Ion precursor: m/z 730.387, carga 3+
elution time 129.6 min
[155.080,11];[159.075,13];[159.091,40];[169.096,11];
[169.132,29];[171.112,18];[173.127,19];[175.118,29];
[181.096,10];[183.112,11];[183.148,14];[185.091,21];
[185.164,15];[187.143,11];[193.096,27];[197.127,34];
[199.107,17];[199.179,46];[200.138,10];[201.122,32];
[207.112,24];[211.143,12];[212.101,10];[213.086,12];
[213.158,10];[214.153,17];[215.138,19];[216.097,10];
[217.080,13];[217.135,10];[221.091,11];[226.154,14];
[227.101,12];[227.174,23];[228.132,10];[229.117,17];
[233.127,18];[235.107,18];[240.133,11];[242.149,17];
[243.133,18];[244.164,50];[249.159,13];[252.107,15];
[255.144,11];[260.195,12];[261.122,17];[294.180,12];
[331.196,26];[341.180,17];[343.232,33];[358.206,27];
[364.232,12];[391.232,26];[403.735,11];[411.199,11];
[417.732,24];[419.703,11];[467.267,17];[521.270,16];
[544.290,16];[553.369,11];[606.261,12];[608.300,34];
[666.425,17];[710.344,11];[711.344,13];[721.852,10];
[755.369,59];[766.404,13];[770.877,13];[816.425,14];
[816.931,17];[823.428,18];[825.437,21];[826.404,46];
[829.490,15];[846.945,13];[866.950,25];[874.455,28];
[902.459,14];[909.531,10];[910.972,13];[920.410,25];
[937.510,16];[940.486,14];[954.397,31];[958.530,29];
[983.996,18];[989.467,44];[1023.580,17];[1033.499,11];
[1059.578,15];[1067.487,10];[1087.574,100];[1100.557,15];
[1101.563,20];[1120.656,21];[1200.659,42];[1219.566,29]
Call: LLRPVSYEELYAFSYNPK (prob. 90%)
Calculated mass: 2188.1205 Da; Bonds covered: 12 of 17; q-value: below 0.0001; Source protein: Myotubularin related protein 6 (MTMR6, A0A671WC50); Organism: Sparus aurata; Neutral mass: 2188.139 Da
Assigned peaks: [(244.164, "y2+"), (358.206, "y3+"), (521.270, "y4+"), (608.300, "y5+"), (755.369, "y6+"), (826.404, "y7+"), (989.467, "y8+"), (227.174, "b2+"), (666.425, "b6+"), (829.490, "b7+"), (958.530, "b8+"), (1087.574, "b9+"), (544.290, "b9++"), (1200.659, "b10+"), (226.154, "y2-H2O+"), (341.180, "y3-NH3+"), (199.179, "a2+"), (1059.578, "a9+")]

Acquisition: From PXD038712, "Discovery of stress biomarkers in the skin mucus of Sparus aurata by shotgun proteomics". The sample was taken from Sparus aurata. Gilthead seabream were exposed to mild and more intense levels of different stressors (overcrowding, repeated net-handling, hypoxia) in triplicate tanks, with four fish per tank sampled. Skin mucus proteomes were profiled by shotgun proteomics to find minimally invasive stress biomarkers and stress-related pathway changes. Sample conditions: material: skin mucus; treatment: hypoxia. The protease here was trypsin. The experiment used Q Exactive as its mass spectrometer.